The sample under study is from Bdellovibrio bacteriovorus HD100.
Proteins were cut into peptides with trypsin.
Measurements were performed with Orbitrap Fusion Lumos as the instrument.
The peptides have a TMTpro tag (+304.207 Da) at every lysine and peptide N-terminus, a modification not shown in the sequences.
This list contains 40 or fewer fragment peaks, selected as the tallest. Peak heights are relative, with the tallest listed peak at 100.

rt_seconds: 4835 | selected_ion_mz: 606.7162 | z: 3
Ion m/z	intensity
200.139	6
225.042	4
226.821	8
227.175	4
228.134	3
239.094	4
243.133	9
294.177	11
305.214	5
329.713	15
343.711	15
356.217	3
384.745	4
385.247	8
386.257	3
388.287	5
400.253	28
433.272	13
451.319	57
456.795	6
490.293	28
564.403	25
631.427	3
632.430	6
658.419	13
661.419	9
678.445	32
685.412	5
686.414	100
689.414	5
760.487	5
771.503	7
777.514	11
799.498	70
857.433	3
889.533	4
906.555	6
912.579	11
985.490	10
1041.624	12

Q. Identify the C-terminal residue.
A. Lysine (K).

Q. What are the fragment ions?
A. 200.14 NL-CO internal, 227.18 IL internal, 228.13 NL internal, 243.13 LE internal, 305.21 cleaved tag, 356.22 ILE internal, 433.27 b1+, 451.32 y1+, 490.29 b2+, 564.40 y2+, 658.42 a4+, 661.42 y3-NH3+, 678.45 y3+, 686.41 b4+, 760.49 y4-NH3+, 771.50 a5+, 777.51 y4+, 799.50 b5+, 889.53 y5-NH3+, 906.56 y5+, 912.58 b6+, 1041.62 b7+

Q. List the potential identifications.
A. QGPVILEVNLK
Confidence: very high